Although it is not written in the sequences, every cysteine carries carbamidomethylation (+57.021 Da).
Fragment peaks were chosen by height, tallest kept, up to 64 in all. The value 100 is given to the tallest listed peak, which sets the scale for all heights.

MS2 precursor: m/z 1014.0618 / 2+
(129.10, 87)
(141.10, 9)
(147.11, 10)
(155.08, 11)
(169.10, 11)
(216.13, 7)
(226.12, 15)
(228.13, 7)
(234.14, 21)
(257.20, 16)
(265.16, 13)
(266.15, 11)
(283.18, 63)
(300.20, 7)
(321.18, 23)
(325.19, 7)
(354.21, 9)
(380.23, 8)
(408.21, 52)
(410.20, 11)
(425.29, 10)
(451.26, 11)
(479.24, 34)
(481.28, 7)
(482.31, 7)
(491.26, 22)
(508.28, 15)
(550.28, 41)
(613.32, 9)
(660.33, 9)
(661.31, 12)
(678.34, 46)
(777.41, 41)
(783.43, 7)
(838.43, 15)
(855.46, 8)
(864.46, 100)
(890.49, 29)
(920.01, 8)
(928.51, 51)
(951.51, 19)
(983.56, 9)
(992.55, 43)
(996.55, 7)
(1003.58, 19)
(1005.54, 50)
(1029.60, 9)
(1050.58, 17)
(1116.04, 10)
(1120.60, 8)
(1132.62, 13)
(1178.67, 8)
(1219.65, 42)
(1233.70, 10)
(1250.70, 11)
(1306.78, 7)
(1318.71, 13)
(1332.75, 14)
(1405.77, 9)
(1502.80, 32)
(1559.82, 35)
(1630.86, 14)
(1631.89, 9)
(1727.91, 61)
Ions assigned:
- y(1)-H2O, 129.10
- internal PA-CO, 141.10
- y(1), 147.11
- internal GP, 155.08
- internal PA, 169.10
- y(2)-H2O, 216.13
- internal PAG, 226.12
- internal VQ, 228.13
- y(2), 234.14
- b(2)-NH3, 283.18
- b(2), 300.20
- y(3), 321.18
- internal KPAG, 354.21
- b(3)-NH3, 380.23
- y(4), 408.21
- internal PAGPS, 410.20
- b(4)-NH3, 451.26
- y(5), 479.24
- b(5)-NH3, 508.28
- y(6), 550.28
- internal PSVSEL, 613.32
- y(7)-H2O, 660.33
- y(7)-NH3, 661.31
- y(7), 678.34
- y(8), 777.41
- y(18)-H2O 2+, 855.46
- y(18) 2+, 864.46
- y(9), 890.49
- y(19) 2+, 928.51
- y(10), 1003.58
- parent-NH3 2+, 1005.54
- b(11)-NH3, 1120.60
- y(11), 1132.62
- y(12), 1219.65
- b(12), 1250.70
- y(13), 1318.71
- b(13)-NH3, 1332.75
- y(15), 1502.80
- y(16), 1559.82
- y(17), 1630.86
- y(18), 1727.91
First choice: (+43.01)-KKPAGPSVSELIVQAASSSK (prob. 99%)
Formula: C87H151N25O30; Error: +1.6 ppm; Bonds covered: 18 of 19; Organism: Homo sapiens; Neutral mass: 2026.109 Da; Order taken from the database: P6-S7

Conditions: The sample was sourced from Homo sapiens. Digestion of the proteins employed trypsin. Fragmentation was done with HCD.